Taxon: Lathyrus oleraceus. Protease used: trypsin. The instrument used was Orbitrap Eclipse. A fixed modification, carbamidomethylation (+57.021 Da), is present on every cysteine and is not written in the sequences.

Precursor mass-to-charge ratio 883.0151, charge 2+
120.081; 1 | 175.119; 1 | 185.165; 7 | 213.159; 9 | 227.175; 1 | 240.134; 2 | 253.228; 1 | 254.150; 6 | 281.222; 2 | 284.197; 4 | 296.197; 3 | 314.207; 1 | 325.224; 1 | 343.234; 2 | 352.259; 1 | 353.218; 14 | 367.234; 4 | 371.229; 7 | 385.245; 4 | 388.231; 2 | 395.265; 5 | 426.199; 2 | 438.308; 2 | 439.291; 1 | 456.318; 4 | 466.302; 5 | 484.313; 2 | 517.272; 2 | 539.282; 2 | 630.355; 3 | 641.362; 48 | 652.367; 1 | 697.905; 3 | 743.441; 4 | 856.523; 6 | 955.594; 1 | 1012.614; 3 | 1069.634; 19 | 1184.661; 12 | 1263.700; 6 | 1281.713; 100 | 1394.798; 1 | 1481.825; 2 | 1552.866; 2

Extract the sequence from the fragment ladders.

A precursor at m/z 883.0151 with charge 2+ means a neutral mass of 1764.016 Da.

y fragments, read from the C-terminus, starting with one water and one proton (19.018):
y1 175.119: +156.101 = R
y3 388.231: +213.112 = maybe G + R, or N + V; order not shown
y4 517.272: +129.041 = E
y5 630.355: +113.083 = L/I
y6 743.441: +113.086 = L/I
y7 856.523: +113.082 = L/I
y8 955.594: +99.071 = V
y9 1012.614: +57.020 = G
y10 1069.634: +57.020 = G
y11 1184.661: +115.027 = maybe D
y12 1281.713: +97.052 = P
y13 1394.798: +113.085 = L/I
y14 1481.825: +87.027 = S
y15 1552.866: +71.041 = A
Subtracting the last y ion from MH+: 212.16 = maybe L/I + V; order not shown

b series from the N-terminal end, starting value H+ (1.007):
b2 213.159: +212.152 = maybe L/I + V; order not shown
b3 284.197: +71.038 = A
b4 371.229: +87.032 = S
b5 484.313: +113.084 = L/I

What the steps support is [gap 212.152]ASLP[gap 115.027]GGVLLLE[gap 213.112]R; they leave the rest open. Each L may be isoleucine.

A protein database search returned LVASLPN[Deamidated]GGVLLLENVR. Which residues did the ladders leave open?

212.152 = LV (calculated 212.152)
115.027 = N[Deamidated] (calculated 115.027)
213.112 = NV (calculated 213.111)
Whole peptide: calculated 1764.015 Da, measured 1764.016.

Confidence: confident
Matched peaks: y(1) 175.119 | y(3) 388.231 | y(4) 517.272 | y(5) 630.355 | y(6) 743.441 | y(7) 856.523 | y(8) 955.594 | y(9) 1012.614 | y(10) 1069.634 | y(11) 1184.661 | y(12) 1281.713 | y(12) 2+ 641.362 | y(13) 1394.798 | y(13) 2+ 697.905 | y(14) 1481.825 | y(15) 1552.866 | b(2) 213.159 | b(3) 284.197 | b(4) 371.229 | b(5) 484.313 | y(12)-H2O 1263.700 | b(4)-H2O 353.218 | b(5)-H2O 466.302 | a(2) 185.165 | a(4) 343.234 | a(5) 456.318 | int(LL) 227.175 | int(PN[Deamidated]GGV) 426.199 | int(PN[Deamidated]GGVL) 539.282